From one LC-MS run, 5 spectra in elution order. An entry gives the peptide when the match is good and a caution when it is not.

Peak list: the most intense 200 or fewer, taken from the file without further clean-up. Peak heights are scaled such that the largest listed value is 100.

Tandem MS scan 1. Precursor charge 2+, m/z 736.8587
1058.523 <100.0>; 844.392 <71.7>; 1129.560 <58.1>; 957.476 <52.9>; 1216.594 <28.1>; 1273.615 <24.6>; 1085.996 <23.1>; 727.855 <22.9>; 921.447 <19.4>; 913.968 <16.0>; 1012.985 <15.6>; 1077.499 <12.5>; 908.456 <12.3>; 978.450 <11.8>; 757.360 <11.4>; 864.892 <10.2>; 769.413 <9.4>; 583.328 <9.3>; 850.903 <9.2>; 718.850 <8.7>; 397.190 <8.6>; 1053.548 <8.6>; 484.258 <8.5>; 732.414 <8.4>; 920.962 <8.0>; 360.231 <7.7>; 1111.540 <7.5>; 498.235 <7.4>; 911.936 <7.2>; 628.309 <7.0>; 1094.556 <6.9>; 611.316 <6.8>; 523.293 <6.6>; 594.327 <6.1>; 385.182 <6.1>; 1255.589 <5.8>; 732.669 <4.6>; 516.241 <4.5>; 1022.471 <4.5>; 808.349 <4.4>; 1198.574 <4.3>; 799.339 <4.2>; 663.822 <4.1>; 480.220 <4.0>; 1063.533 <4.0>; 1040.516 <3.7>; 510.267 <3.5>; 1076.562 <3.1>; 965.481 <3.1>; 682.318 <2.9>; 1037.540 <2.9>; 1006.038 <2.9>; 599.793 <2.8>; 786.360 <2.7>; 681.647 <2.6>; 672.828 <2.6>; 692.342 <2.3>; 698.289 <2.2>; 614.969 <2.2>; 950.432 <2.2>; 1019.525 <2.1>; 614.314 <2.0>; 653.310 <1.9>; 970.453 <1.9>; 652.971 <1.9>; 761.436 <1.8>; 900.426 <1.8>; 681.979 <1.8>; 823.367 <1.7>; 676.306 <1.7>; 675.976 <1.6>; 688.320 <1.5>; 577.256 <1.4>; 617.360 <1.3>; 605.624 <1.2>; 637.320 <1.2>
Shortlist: {"AGAGSATLSM[Dioxidation]AYAAAK": "highly likely"}
Share of listed intensity explained: 61%
Cleavages seen: 11 of 15
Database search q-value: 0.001
Protein match: Malate dehydrogenase 2, peroxisomal (PMDH2, Q9ZP05)
Organism: Arabidopsis thaliana
Assigned peaks:
| m/z | ion |
|---|---|
| 1058.523 | y10 |
| 844.392 | y8 |
| 1129.560 | y11 |
| 957.476 | y9 |
| 1216.594 | y12 |
| 1273.615 | y13 |
| 727.855 | prec-H2O++ |
| 757.360 | y7 |
| 397.190 | b6-H2O |
| 360.231 | y4 |
| 1111.540 | y11-H2O |
| 498.235 | b7-H2O |
| 628.309 | y13-H2O++ |
| 611.316 | b8-H2O |
| 523.293 | y5 |
| 594.327 | y6 |
| 516.241 | b7 |
| 1198.574 | y12-H2O |
| 663.822 | y14-H2O++ |
| 1040.516 | y10-H2O |
| 599.793 | y12-H2O++ |
| 672.828 | y14++ |
| 692.342 | y15-H2O++ |
| 950.432 | b11 |
| 637.320 | y13++ |

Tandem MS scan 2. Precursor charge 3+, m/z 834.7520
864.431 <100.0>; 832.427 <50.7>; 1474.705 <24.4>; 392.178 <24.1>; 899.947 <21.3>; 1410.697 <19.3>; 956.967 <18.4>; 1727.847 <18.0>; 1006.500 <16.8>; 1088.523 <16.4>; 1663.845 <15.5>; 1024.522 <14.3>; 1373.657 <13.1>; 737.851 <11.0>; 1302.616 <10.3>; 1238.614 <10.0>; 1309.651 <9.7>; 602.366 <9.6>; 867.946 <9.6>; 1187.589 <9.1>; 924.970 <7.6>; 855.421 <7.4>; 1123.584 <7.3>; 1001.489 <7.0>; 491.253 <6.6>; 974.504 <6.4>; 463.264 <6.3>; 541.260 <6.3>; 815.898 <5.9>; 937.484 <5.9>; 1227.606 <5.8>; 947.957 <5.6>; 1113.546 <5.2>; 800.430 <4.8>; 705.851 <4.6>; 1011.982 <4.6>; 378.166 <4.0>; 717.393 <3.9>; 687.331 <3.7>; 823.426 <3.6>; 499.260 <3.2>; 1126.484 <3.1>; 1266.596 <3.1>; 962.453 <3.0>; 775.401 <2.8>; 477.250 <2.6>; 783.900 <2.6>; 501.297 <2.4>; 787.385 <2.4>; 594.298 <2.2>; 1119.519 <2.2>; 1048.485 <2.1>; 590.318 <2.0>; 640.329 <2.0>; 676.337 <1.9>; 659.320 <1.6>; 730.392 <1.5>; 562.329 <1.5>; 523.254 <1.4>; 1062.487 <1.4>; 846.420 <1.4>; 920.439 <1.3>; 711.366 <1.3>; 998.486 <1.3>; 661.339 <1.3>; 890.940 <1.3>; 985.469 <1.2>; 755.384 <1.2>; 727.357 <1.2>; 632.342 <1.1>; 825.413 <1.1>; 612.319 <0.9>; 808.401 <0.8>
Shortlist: {"LYDVVNAPGVTADVSH[Oxidation]MDTGAVVR": "about even", "LYDVVNAPGVTADVSHM[Oxidation]DTGAVVR": "about even"}
Localization is not certain.
Assigned peaks (top candidate):
| m/z | ion |
|---|---|
| 864.431 | y17++ |
| 1474.705 | y14 |
| 899.947 | y18++ |
| 956.967 | y19++ |
| 1727.847 | y17 |
| 1006.500 | y20++ |
| 1088.523 | y10 |
| 1373.657 | y13 |
| 737.851 | y14++ |
| 1302.616 | y12 |
| 602.366 | y6 |
| 1187.589 | y11 |
| 855.421 | b8-NH3 |
| 1001.489 | y9 |
| 491.253 | b4 |
| 541.260 | internal PGVTAD |
| 815.898 | y16++ |
| 947.957 | y19-H2O++ |
| 1113.546 | y22++ |
| 378.166 | internal YDV |
| 717.393 | y7 |
| 687.331 | y13++ |
| 775.401 | b7 |
| 787.385 | y15++ |
| 594.298 | y11++ |
| 590.318 | b5 |
| 562.329 | a5 |
| 890.940 | y18-H2O++ |

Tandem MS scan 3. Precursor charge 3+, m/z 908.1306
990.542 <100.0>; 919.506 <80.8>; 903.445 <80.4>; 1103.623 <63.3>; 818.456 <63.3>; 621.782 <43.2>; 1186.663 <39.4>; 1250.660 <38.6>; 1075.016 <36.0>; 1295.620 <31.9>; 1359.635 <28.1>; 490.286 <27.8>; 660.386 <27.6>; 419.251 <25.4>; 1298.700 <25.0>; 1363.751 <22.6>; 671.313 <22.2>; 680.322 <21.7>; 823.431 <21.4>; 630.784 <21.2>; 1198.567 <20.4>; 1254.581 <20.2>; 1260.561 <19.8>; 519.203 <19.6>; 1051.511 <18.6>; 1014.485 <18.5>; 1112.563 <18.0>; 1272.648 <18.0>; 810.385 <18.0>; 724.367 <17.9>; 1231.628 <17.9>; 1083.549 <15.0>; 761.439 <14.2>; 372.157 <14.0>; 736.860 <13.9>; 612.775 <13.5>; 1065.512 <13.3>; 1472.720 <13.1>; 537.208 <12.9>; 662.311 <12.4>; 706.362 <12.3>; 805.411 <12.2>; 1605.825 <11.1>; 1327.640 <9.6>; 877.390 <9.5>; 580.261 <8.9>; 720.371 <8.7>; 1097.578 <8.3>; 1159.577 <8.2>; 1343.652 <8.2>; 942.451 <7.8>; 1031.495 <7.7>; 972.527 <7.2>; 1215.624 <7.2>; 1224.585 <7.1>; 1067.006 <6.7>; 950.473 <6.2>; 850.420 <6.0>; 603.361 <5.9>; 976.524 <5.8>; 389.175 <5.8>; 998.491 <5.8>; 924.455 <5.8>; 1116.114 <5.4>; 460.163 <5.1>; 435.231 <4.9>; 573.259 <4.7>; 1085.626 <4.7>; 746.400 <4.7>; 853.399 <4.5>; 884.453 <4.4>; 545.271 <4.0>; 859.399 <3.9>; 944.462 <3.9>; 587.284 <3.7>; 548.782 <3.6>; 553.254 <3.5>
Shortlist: {"EMLM[Dioxidation]PKDPNATVIM[Oxidation]LATGTGIAPFR": "highly likely"}
Share of listed intensity explained: 57%
Cleavages seen: 15 of 24
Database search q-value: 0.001
Assigned peaks:
| m/z | ion |
|---|---|
| 990.542 | y10 |
| 919.506 | y9 |
| 1103.623 | y11 |
| 818.456 | y8 |
| 621.782 | b11-H2O++ |
| 1186.663 | y12-CH4SO |
| 1250.660 | y12 |
| 1359.635 | b12 |
| 490.286 | y4 |
| 660.386 | y6 |
| 1363.751 | y13 |
| 671.313 | b12-H2O++ |
| 680.322 | b12++ |
| 630.784 | b11++ |
| 1260.561 | b11 |
| 519.203 | b4-H2O |
| 1051.511 | b20-H2O++ |
| 810.385 | b14++ |
| 1231.628 | y23++ |
| 761.439 | y7 |
| 736.860 | b13++ |
| 1472.720 | b13 |
| 537.208 | b4 |
| 877.390 | b7 |
| 580.261 | b10++ |
| 972.527 | y10-H2O |
| 603.361 | y5 |
| 1085.626 | y11-H2O |
| 944.462 | b17-NH3++ |

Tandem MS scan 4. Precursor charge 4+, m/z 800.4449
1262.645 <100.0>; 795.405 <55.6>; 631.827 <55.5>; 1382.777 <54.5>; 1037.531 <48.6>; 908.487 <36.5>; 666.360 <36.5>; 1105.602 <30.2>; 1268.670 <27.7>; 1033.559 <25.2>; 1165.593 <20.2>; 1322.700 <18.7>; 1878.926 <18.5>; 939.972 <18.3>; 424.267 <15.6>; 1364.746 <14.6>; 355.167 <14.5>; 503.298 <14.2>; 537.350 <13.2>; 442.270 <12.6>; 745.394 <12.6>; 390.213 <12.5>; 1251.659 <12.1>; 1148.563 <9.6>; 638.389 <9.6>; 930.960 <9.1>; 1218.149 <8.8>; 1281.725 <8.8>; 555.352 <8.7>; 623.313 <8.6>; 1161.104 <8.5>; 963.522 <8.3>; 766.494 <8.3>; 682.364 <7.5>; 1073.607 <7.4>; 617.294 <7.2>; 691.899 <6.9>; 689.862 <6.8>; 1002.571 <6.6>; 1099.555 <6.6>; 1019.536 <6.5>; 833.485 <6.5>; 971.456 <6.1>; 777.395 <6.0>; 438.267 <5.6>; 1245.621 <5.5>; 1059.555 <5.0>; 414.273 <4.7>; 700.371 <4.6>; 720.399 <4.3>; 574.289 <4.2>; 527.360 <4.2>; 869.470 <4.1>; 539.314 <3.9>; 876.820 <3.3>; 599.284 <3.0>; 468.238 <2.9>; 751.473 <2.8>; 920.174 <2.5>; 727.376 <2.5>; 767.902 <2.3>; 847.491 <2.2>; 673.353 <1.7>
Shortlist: {"AGVTILPLLSQVKPPSSFTPQEIEYLTNR": "highly likely"}
Share of listed intensity explained: 65%
Cleavages seen: 13 of 28
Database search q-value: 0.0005
Cleavage: one end was not made by the enzyme
Assigned peaks:
| m/z | ion |
|---|---|
| 1262.645 | y10 |
| 795.405 | y6 |
| 631.827 | y10++ |
| 1037.531 | y8 |
| 908.487 | y7 |
| 666.360 | y5 |
| 1165.593 | y9 |
| 1322.700 | y23++ |
| 1878.926 | y16 |
| 939.972 | y16++ |
| 355.167 | internal PQE |
| 503.298 | y4 |
| 537.350 | b6-H2O |
| 442.270 | b5 |
| 745.394 | y19+++ |
| 390.213 | y3 |
| 1148.563 | y9-NH3 |
| 638.389 | internal PLLSQV |
| 930.960 | y16-H2O++ |
| 555.352 | b6 |
| 623.313 | y10-NH3++ |
| 1161.104 | y20++ |
| 617.294 | internal PPSSFT |
| 1019.536 | y8-H2O |
| 777.395 | y6-H2O |
| 1245.621 | y10-NH3 |
| 414.273 | a5 |
| 574.289 | y9-H2O++ |
| 527.360 | a6 |
| 673.353 | y11-H2O++ |

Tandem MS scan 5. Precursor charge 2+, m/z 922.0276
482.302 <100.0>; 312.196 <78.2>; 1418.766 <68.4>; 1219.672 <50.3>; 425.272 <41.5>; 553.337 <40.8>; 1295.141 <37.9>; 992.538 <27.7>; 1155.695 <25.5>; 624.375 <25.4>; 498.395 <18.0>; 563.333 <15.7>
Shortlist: {"[Formyl]-VAILGAAGGIGQSLSLLM[Oxidation]K": "about even"}
Assigned peaks:
| m/z | ion |
|---|---|
| 482.302 | b5 |
| 312.196 | b3 |
| 1418.766 | y15 |
| 1219.672 | y12 |
| 425.272 | b4 |
| 553.337 | b6 |
| 992.538 | y9 |
| 624.375 | b7 |

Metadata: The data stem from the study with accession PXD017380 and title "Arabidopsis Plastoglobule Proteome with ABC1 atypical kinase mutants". Organism of origin: Arabidopsis thaliana. The study asks how loss of ABC1 atypical kinases changes the protein composition of chloroplast plastoglobules and thylakoids in Arabidopsis. Wild type and null mutants abc1k1, abc1k3 and abc1k6 were grown on soil, and plastoglobule and thylakoid proteins were separated on two gels (biological replicates). Each lane was cut into gel slices and analysed by label-free LC-MS/MS. Recorded for this sample: strain: Col-0; time: 2.5 weeks growth; medium: soil, 16 hour photoperiod. Digestion: trypsin. Acquired on Q Exactive.